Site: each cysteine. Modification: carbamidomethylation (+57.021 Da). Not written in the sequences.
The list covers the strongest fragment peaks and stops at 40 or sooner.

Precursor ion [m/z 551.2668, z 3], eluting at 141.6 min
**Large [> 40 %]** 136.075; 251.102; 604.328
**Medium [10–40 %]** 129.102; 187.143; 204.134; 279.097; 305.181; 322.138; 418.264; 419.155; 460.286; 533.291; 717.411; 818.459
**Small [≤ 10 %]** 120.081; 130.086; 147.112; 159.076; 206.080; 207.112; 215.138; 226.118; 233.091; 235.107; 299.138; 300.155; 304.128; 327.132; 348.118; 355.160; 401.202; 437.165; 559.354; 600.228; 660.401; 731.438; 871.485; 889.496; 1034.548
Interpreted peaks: 136.075 = imm. Y; 251.102 = a2; 604.328 = y6; 305.181 = y3; 717.411 = y7; 204.134 = y2; 533.291 = y5; 818.459 = y8; 187.143 = internal TI-CO; 418.264 = y4; 419.155 = b4-H2O; 322.138 = internal YSA; 279.097 = b2; 129.102 = y1-H2O; 348.118 = b3-H2O; 299.138 = internal YY-CO; 889.496 = y9; 401.202 = internal TIAD; 871.485 = y9-H2O; 600.228 = b5; 207.112 = internal AY-CO; 147.112 = y1; 300.155 = internal IAD; 215.138 = internal TI; 304.128 = internal YSA-H2O; 437.165 = b4; 1034.548 = y10-H2O; 159.076 = internal SA; 235.107 = internal AY; 327.132 = internal YY; 130.086 = y1-NH3
Top hit: DYSAYYATIADITGK 99%
Modified residues: none
Calculated mass: 1650.7777 Da
Mass error: +0.5 ppm
Explained intensity: 90%
Bond coverage: 12 of 14
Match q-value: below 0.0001
Protein match: Keratin, type I cytoskeletal 13-like (LOC115575999, A0A671WD09)
Protein's organism: Sparus aurata
Looks chimeric with: YSPQEIAMATVTALR (3+, m/z 550.96): 460.286 = y4; 559.354 = y5; 660.401 = y6; 731.438 = y7

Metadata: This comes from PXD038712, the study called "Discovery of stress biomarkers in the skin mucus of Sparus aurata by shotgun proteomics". Organism(s): Sparus aurata. Sample conditions: material: skin mucus; treatment: hypoxia. Peptides were generated by digestion with trypsin. For these measurements the instrument was Q Exactive.